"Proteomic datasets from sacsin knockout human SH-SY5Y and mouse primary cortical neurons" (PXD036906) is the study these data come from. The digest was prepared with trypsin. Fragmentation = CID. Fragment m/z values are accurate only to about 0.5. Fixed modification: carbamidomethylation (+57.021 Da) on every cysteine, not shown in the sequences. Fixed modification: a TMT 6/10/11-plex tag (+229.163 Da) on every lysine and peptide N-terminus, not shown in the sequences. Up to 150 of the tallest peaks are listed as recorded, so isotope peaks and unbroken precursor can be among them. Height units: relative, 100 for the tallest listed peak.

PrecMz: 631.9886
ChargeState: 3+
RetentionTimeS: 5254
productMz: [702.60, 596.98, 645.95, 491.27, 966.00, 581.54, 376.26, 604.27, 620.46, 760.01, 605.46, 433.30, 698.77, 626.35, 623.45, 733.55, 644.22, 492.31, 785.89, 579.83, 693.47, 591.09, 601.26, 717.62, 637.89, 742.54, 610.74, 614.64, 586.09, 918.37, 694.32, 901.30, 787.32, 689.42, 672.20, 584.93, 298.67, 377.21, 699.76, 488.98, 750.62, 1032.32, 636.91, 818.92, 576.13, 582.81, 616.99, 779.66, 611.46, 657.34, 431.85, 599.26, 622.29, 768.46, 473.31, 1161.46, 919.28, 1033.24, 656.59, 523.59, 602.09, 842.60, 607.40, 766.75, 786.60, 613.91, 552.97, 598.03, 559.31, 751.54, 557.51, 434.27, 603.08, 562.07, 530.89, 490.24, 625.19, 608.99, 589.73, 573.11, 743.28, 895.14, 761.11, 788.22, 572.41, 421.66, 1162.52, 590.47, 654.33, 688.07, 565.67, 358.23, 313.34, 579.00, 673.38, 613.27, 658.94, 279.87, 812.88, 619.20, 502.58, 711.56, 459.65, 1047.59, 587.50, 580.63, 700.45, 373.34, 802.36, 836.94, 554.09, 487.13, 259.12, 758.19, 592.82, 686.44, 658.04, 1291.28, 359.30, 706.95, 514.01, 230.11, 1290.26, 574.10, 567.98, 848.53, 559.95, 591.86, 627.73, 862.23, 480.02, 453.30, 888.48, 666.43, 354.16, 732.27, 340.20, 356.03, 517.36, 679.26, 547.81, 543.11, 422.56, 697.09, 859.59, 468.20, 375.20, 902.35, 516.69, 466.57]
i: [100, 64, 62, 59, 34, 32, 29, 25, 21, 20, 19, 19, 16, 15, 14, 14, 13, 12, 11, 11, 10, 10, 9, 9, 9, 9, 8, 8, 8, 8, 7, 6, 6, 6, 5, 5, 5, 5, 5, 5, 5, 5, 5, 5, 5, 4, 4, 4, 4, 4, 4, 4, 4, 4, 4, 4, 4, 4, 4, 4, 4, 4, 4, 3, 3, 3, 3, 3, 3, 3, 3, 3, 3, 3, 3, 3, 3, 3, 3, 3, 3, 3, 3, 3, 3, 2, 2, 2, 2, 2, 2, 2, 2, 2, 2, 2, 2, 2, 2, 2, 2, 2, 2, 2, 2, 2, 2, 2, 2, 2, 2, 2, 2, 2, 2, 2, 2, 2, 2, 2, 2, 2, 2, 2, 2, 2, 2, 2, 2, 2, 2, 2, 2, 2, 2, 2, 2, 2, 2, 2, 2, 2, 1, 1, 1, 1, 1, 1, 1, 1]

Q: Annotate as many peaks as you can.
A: 376.26 -> y1, 491.27 -> y2, 604.27 -> y3, 733.55 -> y4, 768.46 -> y11^2, 559.31 -> b3, 787.32 -> b5, 918.37 -> b6, 1032.32 -> b7, 1161.46 -> b8, 581.54 -> b8^2, 645.95 -> b9^2, 702.60 -> b10^2, 760.01 -> b11^2, 473.31 -> y2-H2O, 693.47 -> b10-H2O^2, 626.35 -> prec-H2O^3, 377.21 -> y1 13C, 492.31 -> y2 13C, 788.22 -> b5 13C, 919.28 -> b6 13C, 1033.24 -> b7 13C, 1162.52 -> b8 13C

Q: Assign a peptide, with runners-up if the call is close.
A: EAELDMNEELDK - 99%

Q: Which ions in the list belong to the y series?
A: y1, y2, y3, y4 and y11.

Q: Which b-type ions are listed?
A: b3, b5, b6, b7, b8, b9, b10 and b11.

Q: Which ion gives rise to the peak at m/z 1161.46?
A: m/z 1161.46 represents b8, namely the first 8 residues (EAELDMNE), charge 1+.

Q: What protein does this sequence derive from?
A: Platelet-activating factor acetylhydrolase IB subunit beta (Pafah1b1, P63005), residues 34 to 45.